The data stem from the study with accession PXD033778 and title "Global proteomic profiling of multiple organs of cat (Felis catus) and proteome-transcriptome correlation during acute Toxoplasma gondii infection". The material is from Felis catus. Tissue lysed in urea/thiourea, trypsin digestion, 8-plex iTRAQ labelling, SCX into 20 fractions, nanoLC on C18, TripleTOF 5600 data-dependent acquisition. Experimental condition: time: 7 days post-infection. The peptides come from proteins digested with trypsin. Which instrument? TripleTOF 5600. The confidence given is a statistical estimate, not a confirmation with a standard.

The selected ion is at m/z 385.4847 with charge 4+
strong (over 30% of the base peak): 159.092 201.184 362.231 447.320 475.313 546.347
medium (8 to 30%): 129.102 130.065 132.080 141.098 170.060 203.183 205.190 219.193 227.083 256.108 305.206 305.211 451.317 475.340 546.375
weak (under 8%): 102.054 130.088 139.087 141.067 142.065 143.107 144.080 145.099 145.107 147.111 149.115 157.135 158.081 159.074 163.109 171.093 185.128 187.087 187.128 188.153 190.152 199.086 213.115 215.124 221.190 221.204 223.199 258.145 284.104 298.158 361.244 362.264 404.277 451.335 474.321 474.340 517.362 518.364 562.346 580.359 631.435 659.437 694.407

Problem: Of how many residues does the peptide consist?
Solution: 9 residues long.

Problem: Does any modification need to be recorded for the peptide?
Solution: Modified: yes (an iTRAQ 8-plex tag on the N-terminus and an iTRAQ 8-plex tag on K9).

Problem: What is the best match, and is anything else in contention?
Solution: [iTRAQ8plex]-GIALWGGEK[iTRAQ8plex] [0.99]

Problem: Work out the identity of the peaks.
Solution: 102.054: imm. E | 157.135: int. IA-CO | 159.092: imm. W | 185.128: int. IA | 305.211: tag ion | 362.231: b1 | 447.320: a2 | 451.317: y1 | 475.313: b2 | 518.364: a3 | 546.347: b3 | 562.346: y2-H2O | 580.359: y2 | 659.437: b4 | 694.407: y4